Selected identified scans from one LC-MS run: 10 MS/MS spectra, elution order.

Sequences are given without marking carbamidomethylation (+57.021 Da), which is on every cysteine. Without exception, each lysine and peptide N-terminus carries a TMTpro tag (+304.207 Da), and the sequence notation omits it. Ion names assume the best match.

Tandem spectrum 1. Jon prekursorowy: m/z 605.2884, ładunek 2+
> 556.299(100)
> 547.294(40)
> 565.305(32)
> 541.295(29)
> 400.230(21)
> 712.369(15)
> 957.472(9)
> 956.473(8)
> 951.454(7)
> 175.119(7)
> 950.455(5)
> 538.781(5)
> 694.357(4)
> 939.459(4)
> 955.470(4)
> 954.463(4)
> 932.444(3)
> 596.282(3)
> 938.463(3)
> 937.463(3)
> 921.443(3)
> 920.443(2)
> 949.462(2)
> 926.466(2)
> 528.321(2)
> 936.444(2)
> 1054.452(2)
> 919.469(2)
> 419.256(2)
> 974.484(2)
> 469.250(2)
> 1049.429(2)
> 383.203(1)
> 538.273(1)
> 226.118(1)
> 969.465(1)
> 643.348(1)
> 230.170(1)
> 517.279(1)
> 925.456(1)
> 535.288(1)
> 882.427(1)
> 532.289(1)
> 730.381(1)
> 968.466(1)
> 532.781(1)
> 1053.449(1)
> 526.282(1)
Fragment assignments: 175.119 [y1]; 400.230 [y3]; 419.256 [b2]; 643.348 [b4]; 383.203 [y3-NH3]; 469.250 [y4-H3PO4]; 712.369 [b5-H3PO4]; 937.463 [b7-H3PO4]; 528.321 [a3]; 556.299 [prec-H3PO4++]; 596.282 [prec-H2O++]; 226.118 [internal PQ]; 938.463 [b7-H3PO4 isotope]
Best candidate: GGHSS(+79.97)PQR, 95%
PTMs: phosphorylation on S5; Formula: C40[13C]7H78N15[15N]2O18P; Bonds covered: 4 of 7; From protein: Neurabin-1 (PPP1R9A, Q9ULJ8); Organism: Homo sapiens

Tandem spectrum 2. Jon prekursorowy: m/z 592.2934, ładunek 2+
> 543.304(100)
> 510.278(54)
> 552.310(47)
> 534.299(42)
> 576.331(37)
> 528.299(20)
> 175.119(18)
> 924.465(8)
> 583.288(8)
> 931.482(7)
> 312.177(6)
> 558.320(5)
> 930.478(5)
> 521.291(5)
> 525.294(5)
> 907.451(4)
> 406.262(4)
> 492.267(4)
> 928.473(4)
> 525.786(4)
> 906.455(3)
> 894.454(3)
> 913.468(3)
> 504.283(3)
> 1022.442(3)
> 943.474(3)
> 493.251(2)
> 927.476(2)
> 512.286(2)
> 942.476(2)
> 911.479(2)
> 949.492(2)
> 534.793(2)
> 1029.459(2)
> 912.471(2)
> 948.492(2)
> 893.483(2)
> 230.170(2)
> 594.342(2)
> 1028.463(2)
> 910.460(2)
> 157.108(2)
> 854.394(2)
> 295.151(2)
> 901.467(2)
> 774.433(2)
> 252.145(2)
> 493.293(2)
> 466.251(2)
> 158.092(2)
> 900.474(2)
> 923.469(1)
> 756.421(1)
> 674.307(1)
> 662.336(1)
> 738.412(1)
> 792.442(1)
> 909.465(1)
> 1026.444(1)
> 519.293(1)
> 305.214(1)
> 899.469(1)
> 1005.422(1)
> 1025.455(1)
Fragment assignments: 175.119 [y1]; 312.177 [y2]; 510.278 [y4]; 406.262 [b1]; 493.293 [b2]; 674.307 [b3]; 157.108 [y1-H2O]; 158.092 [y1-NH3]; 295.151 [y2-NH3]; 492.267 [y4-H2O]; 493.251 [y4-NH3]; 576.331 [b3-H3PO4]; 774.433 [b5-H3PO4]; 854.394 [b5-H2O]; 543.304 [prec-H3PO4++]; 583.288 [prec-H2O++]; 305.214 [cleaved tag]
Best candidate: TST(+79.97)PTHR, 98%
PTMs: phosphorylation on T3; Formula: C40[13C]7H80N13[15N]2O18P; Bonds covered: 5 of 6; From protein: Oxysterol-binding protein-related protein 6 (OSBPL6, Q9BZF3); Organism: Homo sapiens

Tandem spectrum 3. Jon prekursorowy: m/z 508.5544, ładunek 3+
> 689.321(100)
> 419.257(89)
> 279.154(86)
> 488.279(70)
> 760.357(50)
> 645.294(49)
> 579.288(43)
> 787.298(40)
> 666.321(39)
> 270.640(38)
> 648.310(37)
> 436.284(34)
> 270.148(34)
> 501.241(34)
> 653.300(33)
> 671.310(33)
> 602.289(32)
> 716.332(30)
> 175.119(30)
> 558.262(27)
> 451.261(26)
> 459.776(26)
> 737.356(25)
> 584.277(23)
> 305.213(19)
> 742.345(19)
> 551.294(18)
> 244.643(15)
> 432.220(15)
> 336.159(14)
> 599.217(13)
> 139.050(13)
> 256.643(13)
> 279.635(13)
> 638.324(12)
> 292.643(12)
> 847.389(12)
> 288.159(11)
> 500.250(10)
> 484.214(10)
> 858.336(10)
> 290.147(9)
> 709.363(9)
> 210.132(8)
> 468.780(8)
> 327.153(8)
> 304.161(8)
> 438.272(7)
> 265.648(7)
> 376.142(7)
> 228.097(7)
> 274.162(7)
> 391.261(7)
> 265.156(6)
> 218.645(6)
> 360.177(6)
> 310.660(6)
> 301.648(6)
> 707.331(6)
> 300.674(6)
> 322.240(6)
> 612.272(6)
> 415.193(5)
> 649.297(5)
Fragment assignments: 175.119 [y1]; 304.161 [y2]; 432.220 [y3]; 599.217 [y4]; 787.298 [y6]; 858.336 [y7]; 419.257 [b1]; 579.288 [b2]; 666.321 [b3]; 737.356 [b4]; 415.193 [y3-NH3]; 501.241 [y4-H3PO4]; 602.289 [y5-H3PO4]; 301.648 [y5-H3PO4++]; 689.321 [y6-H3PO4]; 760.357 [y7-H3PO4]; 847.389 [y8-H3PO4]; 648.310 [b3-H2O]; 649.297 [b3-NH3]; 391.261 [a1]; 551.294 [a2]; 638.324 [a3]; 709.363 [a4]; 305.213 [cleaved tag]
Best candidate: NCSASTS(+79.97)QER, 98%
PTMs: phosphorylation on S7; Formula: C49[13C]7H96N17[15N]2O26PS; Bonds covered: 8 of 9

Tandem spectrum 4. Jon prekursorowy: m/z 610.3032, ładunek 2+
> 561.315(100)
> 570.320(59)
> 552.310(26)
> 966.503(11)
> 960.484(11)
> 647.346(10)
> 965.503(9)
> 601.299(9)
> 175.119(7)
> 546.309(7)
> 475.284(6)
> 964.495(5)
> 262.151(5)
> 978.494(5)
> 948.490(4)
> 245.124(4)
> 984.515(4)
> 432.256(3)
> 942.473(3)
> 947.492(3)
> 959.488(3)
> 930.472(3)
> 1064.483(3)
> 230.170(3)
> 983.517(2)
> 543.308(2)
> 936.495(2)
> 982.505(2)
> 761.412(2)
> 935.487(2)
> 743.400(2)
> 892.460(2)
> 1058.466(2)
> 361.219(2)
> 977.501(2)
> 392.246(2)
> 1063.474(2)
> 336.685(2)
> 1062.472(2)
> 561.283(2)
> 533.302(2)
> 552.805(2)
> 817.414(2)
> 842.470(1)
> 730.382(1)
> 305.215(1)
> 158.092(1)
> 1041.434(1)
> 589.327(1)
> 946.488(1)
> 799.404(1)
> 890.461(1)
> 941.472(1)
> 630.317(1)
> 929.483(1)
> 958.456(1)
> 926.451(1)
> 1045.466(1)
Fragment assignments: 175.119 [y1]; 262.151 [y2]; 361.219 [y3]; 432.256 [y4]; 533.302 [y5]; 647.346 [y6]; 392.246 [b1]; 958.456 [b6]; 158.092 [y1-NH3]; 245.124 [y2-NH3]; 630.317 [y6-NH3]; 730.382 [y7-H3PO4]; 475.284 [b2-H3PO4]; 589.327 [b3-H3PO4]; 761.412 [b5-H3PO4]; 561.315 [prec-H3PO4++]; 601.299 [prec-H2O++]; 305.215 [cleaved tag]
Best candidate: ST(+79.97)NTAVSR, 95%
PTMs: phosphorylation on T2; Formula: C40[13C]7H84N13[15N]2O20P; Bonds covered: 7 of 7; From protein: Arginine and glutamate-rich protein 1 (ARGLU1, Q9NWB6); Organism: Homo sapiens

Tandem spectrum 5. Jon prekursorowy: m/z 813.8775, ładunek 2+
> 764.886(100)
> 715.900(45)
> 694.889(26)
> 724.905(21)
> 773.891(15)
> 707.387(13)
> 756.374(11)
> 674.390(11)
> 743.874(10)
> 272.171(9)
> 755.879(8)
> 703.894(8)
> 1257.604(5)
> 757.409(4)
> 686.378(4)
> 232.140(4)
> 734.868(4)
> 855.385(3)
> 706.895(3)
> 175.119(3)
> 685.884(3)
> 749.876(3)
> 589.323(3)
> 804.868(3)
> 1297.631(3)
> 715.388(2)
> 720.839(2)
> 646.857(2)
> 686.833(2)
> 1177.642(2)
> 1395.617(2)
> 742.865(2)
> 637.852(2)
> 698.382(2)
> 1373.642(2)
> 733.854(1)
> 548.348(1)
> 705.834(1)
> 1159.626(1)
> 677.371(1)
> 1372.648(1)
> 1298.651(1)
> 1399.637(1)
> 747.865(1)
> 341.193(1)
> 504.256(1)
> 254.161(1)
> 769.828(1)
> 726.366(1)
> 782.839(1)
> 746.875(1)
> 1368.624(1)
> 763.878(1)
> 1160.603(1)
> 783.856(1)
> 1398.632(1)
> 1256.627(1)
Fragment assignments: 175.119 [y1]; 272.171 [y2]; 855.385 [y6]; 548.348 [b2]; 254.161 [y2-H2O]; 341.193 [y3-H3PO4]; 504.256 [y4-H3PO4]; 757.409 [y6-H3PO4]; 674.390 [b4-H3PO4]; 1257.604 [b8-H3PO4]; 764.886 [prec-H3PO4++]; 804.868 [prec-H2O++]
Best candidate: SRGS(+79.97)PRYS(+79.97)PR, 95%
PTMs: phosphorylation on S4 and phosphorylation on S8; Formula: C56[13C]7H106N20[15N]2O24P2; Bonds covered: 4 of 9; From protein: Serine/arginine-rich splicing factor 1 (SRSF1, Q07955); Organism: Homo sapiens

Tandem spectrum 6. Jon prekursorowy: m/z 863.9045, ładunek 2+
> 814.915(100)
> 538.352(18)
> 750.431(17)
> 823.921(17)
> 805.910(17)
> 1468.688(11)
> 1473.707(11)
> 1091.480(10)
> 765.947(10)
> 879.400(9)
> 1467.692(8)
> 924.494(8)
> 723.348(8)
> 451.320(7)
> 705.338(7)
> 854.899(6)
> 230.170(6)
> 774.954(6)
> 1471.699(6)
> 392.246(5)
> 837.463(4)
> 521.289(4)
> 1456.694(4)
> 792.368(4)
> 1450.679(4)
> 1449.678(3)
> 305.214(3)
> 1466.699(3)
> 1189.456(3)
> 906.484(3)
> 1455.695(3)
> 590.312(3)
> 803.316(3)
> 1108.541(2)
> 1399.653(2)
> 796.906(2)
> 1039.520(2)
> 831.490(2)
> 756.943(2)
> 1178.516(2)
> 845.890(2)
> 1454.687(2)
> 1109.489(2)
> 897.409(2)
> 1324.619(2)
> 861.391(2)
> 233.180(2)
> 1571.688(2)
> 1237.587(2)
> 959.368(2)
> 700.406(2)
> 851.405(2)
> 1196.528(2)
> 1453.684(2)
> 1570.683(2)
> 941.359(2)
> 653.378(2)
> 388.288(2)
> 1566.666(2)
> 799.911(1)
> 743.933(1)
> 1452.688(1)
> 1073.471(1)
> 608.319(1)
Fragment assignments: 451.320 [y1]; 538.352 [y2]; 653.378 [y3]; 750.431 [y4]; 837.463 [y5]; 924.494 [y6]; 1039.520 [y7]; 392.246 [b1]; 521.289 [b2]; 803.316 [b4]; 1189.456 [b8]; 906.484 [y6-H2O]; 1108.541 [y8-H3PO4]; 1237.587 [y9-H3PO4]; 590.312 [b3-H3PO4]; 705.338 [b4-H3PO4]; 792.368 [b5-H3PO4]; 879.400 [b6-H3PO4]; 959.368 [b6-H2O]; 1091.480 [b8-H3PO4]; 1178.516 [b9-H3PO4]; 814.915 [prec-H3PO4++]; 854.899 [prec-H2O++]; 305.214 [cleaved tag]
Best candidate: SES(+79.97)DSSPDSK, 85%; or SESDS(+79.97)SPDSK, 10%
Positional isomers that this scan does not fully resolve.
PTMs: phosphorylation on S3; Formula: C55[13C]14H114N13[15N]4O31P; Bonds covered: 9 of 9; From protein: Serine/arginine repetitive matrix protein 2 (SRRM2, Q9UQ35); Organism: Homo sapiens

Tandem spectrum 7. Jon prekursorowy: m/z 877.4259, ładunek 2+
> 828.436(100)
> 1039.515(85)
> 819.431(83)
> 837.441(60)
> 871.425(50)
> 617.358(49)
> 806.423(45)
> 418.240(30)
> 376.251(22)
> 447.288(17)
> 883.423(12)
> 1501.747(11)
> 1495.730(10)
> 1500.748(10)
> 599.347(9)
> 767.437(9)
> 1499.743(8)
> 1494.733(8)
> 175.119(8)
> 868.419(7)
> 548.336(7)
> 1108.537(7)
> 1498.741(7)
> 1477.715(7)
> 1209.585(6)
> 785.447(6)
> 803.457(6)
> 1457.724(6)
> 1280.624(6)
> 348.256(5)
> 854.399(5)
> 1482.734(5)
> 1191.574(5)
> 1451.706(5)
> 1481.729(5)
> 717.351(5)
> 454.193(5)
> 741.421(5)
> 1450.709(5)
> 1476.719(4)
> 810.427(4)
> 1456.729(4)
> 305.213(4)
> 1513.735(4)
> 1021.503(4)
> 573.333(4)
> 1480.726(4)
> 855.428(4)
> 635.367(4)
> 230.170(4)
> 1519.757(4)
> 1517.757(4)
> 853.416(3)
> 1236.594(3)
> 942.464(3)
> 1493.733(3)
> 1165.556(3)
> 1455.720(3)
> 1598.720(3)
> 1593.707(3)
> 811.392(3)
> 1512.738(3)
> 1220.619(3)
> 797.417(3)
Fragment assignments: 175.119 [y1]; 418.240 [y4]; 717.351 [y7]; 871.425 [y9]; 942.464 [y10]; 1039.515 [y11]; 376.251 [b1]; 447.288 [b2]; 548.336 [b3]; 883.423 [b6]; 853.416 [y9-H2O]; 854.399 [y9-NH3]; 1021.503 [y11-H2O]; 1108.537 [y12-H3PO4]; 1209.585 [y13-H3PO4]; 1280.624 [y14-H3PO4]; 617.358 [b4-H3PO4]; 785.447 [b6-H3PO4]; 348.256 [a1]; 855.428 [a6]; 828.436 [prec-H3PO4++]; 868.419 [prec-H2O++]; 454.193 [internal PGPSD]; 305.213 [cleaved tag]
Best candidate: AATS(+79.97)PAPGPSDATAR, 99%
PTMs: phosphorylation on S4; Formula: C64[13C]7H118N19[15N]2O28P; Bonds covered: 9 of 14; From protein: Zinc finger CCCH domain-containing protein 3 (ZC3H3, Q8IXZ2); Organism: Homo sapiens

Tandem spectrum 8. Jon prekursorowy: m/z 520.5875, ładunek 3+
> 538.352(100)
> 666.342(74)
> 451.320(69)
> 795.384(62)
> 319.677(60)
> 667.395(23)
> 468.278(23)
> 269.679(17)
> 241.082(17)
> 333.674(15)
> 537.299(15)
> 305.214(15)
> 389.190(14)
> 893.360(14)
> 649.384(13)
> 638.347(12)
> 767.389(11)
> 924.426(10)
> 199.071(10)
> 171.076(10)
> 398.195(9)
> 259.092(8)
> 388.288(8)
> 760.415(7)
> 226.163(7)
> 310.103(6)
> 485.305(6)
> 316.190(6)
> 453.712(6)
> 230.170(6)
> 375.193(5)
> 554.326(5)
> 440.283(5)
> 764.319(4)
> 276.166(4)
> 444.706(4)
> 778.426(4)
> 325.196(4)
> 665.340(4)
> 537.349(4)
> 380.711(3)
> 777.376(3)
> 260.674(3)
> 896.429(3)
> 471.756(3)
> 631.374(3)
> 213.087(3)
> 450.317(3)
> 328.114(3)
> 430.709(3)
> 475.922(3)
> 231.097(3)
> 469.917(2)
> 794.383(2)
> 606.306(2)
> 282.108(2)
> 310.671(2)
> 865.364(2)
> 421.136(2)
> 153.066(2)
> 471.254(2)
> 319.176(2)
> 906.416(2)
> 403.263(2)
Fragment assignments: 451.320 [y1]; 226.163 [y1++]; 538.352 [y2]; 269.679 [y2++]; 667.395 [y3]; 468.278 [b1]; 764.319 [b3]; 893.360 [b4]; 260.674 [y2-H2O++]; 649.384 [y3-H2O]; 325.196 [y3-H2O++]; 778.426 [y4-H2O]; 537.299 [b2-H3PO4]; 666.342 [b3-H3PO4]; 795.384 [b4-H3PO4]; 924.426 [b5-H3PO4]; 440.283 [a1]; 865.364 [a4]; 231.097 [internal EE-CO]; 241.082 [internal EE-H2O]; 259.092 [internal EE]; 305.214 [cleaved tag]
Best candidate: YS(+79.97)EEESK, 99%
PTMs: phosphorylation on S2; Formula: C52[13C]14H105N10[15N]4O26P; Bonds covered: 5 of 6; From protein: Chromodomain-helicase-DNA-binding protein 6 (CHD6, Q8TD26); Organism: Homo sapiens

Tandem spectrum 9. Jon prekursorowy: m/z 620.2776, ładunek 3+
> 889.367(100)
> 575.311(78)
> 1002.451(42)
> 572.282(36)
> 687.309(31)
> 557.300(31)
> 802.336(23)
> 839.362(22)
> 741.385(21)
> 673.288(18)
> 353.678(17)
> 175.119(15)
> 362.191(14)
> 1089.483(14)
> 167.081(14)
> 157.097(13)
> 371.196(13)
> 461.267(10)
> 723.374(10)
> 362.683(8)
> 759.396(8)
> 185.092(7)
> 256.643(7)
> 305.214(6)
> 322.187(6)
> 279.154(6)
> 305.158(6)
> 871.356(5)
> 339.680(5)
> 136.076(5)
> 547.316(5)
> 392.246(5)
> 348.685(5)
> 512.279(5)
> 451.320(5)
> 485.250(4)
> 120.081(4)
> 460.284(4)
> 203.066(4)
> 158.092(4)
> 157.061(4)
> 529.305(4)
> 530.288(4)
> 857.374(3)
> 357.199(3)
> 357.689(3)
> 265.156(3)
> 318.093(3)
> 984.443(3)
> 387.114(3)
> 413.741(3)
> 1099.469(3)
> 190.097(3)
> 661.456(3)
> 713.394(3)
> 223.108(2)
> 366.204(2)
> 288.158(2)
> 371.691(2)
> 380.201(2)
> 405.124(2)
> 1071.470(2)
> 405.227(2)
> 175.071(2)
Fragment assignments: 175.119 [y1]; 322.187 [y2]; 485.250 [y3]; 572.282 [y4]; 687.309 [y5]; 802.336 [y6]; 889.367 [y7]; 1002.451 [y8]; 1089.483 [y9]; 392.246 [b1]; 673.288 [b3]; 857.374 [b5]; 158.092 [y1-NH3]; 305.158 [y2-NH3]; 871.356 [y7-H2O]; 984.443 [y8-H2O]; 1071.470 [y9-H2O]; 461.267 [b2-H3PO4]; 575.311 [b3-H3PO4]; 759.396 [b5-H3PO4]; 839.362 [b5-H2O]; 157.097 [internal PS-CO]; 167.081 [internal PS-H2O]; 175.071 [internal SD-CO]; 185.092 [internal PS]; 203.066 [internal SD]; 318.093 [internal SDD]; 405.124 [internal SDDS]; 120.081 [imm F]; 136.076 [imm Y]; 305.214 [cleaved tag]
Best candidate: SS(+79.97)NPSISDDSYFR, 98%
PTMs: phosphorylation on S2; Formula: C70[13C]7H117N18[15N]2O31P; Bonds covered: 11 of 12; From protein: SURP and G-patch domain-containing protein 2 (SUGP2, Q8IX01); Organism: Homo sapiens

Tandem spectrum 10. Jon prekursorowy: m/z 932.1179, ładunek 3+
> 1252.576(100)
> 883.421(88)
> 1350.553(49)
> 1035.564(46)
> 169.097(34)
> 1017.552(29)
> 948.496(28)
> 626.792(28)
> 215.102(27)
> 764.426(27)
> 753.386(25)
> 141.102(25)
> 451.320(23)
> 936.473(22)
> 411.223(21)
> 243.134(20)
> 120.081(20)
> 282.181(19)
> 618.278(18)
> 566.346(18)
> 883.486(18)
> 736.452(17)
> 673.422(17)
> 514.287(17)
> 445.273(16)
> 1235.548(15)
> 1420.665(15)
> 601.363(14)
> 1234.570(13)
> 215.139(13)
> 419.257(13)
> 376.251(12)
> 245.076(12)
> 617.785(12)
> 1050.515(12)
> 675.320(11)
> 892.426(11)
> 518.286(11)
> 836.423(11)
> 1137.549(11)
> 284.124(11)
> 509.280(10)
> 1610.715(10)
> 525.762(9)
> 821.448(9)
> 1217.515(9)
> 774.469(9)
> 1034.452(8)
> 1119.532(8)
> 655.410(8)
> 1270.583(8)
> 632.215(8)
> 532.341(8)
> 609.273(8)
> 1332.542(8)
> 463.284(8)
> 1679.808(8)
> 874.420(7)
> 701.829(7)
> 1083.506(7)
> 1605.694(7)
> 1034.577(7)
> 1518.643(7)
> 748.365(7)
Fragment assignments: 451.320 [y1]; 566.346 [y2]; 736.452 [y4]; 1035.564 [y7]; 518.286 [y7++]; 376.251 [b1]; 753.386 [b4]; 1083.506 [b7]; 1017.552 [y7-H2O]; 509.280 [y7-H2O++]; 445.273 [b2-H3PO4]; 655.410 [b4-H3PO4]; 836.423 [b5-H2O]; 120.081 [imm F]
Best candidate: AS(+79.97)PITNDGEDEFVPSDGLDK, 85%; or ASPIT(+79.97)NDGEDEFVPSDGLDK, 5%
Positional isomers that this scan does not fully resolve.
PTMs: phosphorylation on S2; Formula: C105[13C]14H187N24[15N]4O46P; Bonds covered: 7 of 19; From protein: DNA topoisomerase 2-beta (TOP2B, Q02880); Organism: Homo sapiens

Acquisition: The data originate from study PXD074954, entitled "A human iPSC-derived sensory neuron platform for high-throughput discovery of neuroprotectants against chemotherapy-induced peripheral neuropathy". This sample is of Homo sapiens origin. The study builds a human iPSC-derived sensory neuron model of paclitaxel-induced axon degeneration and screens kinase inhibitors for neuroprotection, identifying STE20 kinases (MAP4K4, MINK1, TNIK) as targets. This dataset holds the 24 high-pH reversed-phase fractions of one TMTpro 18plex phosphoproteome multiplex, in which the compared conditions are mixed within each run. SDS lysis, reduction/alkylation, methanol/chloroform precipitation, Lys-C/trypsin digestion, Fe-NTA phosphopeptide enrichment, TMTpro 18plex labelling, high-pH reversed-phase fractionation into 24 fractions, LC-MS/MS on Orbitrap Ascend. Experimental condition: run type: fraction series; extract: Fe-NTA phosphopeptide enrichment; fraction: 19. Enzymatic digestion was performed using trypsin. Tandem mass spectra were obtained on Orbitrap Ascend by means of HCD fragmentation.